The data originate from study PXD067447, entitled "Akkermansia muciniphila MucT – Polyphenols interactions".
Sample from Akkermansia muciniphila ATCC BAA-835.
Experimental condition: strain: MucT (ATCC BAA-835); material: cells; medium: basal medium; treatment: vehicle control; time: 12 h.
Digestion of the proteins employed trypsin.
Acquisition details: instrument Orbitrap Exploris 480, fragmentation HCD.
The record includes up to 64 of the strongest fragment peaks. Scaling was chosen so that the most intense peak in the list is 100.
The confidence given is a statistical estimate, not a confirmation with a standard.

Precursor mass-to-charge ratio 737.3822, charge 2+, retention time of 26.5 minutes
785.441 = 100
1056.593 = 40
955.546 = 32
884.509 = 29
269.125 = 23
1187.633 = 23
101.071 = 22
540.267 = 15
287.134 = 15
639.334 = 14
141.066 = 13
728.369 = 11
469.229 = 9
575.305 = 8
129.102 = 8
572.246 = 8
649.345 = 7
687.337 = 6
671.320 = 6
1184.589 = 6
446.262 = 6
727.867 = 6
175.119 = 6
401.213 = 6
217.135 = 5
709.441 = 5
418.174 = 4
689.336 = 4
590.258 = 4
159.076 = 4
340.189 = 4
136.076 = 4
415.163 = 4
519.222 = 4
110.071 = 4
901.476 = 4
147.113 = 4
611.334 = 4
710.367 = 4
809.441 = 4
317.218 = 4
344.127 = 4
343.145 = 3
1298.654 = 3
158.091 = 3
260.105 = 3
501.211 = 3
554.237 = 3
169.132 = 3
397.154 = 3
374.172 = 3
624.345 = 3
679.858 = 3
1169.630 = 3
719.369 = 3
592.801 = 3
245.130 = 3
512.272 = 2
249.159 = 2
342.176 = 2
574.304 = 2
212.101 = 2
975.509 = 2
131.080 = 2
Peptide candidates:
1. GTQMTAVPIEEAVK 99%
Mods: none; Chemical formula: C63H108N16O22S; Protein match: ATP-dependent 6-phosphofructokinase (pfkA, B2UL30); Residues: 322-335; Species: Akkermansia muciniphila; Neutral mass: 1472.750 Da; Order not shown by the fragments: G1-T2, P8-I9, A12-V13
Interpreted peaks:
Q immonium	101.07
y(1)-H2O	129.10
a(2)	131.08
b(2)-H2O	141.07
y(1)	147.11
b(2)	159.08
internal QM	260.11
b(3)-H2O	269.13
b(3)	287.13
y(3)	317.22
internal PIE	340.19
b(4)	418.17
y(4)	446.26
internal PIEE	469.23
b(5)-H2O	501.21
b(5)	519.22
internal PIEEA	540.27
b(6)-H2O	572.25
y(5)	575.31
b(6)	590.26
internal PIEEAV	639.33
y(12)-H2O^2+	649.35
b(7)-H2O	671.32
y(7)	785.44
y(8)	884.51
y(9)	955.55
y(10)	1056.59
y(11)-H2O	1169.63
y(11)	1187.63
y(12)-NH3	1298.65